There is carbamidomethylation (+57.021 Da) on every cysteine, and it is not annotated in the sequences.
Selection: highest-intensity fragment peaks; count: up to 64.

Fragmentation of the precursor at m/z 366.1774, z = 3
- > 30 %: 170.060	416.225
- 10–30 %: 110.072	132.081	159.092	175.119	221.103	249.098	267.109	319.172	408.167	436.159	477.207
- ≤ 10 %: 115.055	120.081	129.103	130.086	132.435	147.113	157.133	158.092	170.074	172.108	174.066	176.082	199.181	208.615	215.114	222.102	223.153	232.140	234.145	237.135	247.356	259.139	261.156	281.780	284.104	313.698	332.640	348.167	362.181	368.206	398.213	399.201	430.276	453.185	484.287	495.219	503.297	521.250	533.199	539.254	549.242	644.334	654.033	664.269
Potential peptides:
#1 WEHIDPSGR - 0.99
Monoisotopic mass: 1095.5098 Da; Share of listed intensity explained: 52%; Source protein: Prostaglandin E2 receptor EP3 subtype (PTGER3, P43115); Protein's organism: Homo sapiens; Neutral mass: 1095.510 Da
Assignments: H immonium 110.072; y(1)-NH3 158.092; W immonium 159.092; y(1) 175.119; y(4)(2+) 208.615; y(2)-NH3 215.114; y(2) 232.140; internal-EH-H2O 249.098; internal-EH 267.109; y(3) 319.172; y(4)-H2O 398.213; y(4)-NH3 399.201; y(4) 416.225; b(3) 453.185; internal-EHID 495.219; y(6) 644.334

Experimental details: Sample organism: Homo sapiens. Peptides were generated by digestion with trypsin. Precursors were fragmented using HCD.